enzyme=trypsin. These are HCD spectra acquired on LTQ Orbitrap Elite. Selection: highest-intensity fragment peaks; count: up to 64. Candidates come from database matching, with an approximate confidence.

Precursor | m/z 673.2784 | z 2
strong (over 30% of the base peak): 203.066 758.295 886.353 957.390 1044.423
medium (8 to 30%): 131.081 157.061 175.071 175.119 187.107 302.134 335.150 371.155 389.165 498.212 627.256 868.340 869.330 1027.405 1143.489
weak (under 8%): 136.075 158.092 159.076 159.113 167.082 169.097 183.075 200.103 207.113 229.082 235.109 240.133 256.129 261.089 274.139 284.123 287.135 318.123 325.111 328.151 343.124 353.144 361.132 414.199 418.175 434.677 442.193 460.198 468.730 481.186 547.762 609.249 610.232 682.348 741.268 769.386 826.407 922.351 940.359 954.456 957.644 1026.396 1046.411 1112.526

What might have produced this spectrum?
1. SDVSAQMEYC(cam)R (0.99)

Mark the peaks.
y1 175.119; y2 335.150; y3 498.212; y4 627.256; y5 758.295; y6 886.353; y7 957.390; y8 1044.423; y9 1143.489; b2 203.066; b3 302.134; b4 389.165; y1-17 158.092; y2-17 318.123; y3-17 481.186; y4-18 609.249; y4-17 610.232; y5-17 741.268; y6-18 868.340; y6-17 869.330; y6-18^2+ 434.677; y7-17 940.359; y8-17 1027.405; b3-18 284.123; b4-18 371.155; b5-18 442.193; a2 175.071; a3 274.139; internal SA-28 131.081; internal SA 159.076; internal VS-28 159.113; internal VS-18 169.097; internal VS 187.107; internal AQ 200.103; internal ME 261.089; internal SAQ 287.135; internal SAQM 418.175; imm. Y 136.075